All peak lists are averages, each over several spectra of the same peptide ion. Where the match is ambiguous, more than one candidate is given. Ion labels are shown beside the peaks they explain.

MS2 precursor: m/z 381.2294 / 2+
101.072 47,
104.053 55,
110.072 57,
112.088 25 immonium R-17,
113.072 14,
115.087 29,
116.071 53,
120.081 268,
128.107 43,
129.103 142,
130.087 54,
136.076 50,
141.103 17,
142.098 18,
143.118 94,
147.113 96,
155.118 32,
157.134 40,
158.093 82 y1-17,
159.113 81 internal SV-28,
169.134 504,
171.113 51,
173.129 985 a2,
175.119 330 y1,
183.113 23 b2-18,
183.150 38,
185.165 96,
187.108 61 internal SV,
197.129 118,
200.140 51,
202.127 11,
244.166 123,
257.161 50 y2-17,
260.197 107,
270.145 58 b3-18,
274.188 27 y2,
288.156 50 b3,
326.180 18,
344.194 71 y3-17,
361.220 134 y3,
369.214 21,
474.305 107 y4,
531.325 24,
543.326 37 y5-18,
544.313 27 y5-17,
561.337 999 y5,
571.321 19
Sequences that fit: {"SISLSVR": "99%"}
Elemental formula: C32H60N10O11 | Bond coverage: 5 of 6 | Residues the ladder does not order: S1-I2

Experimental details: The biological material was derived from Escherichia coli. The data were collected using HCD fragmentation.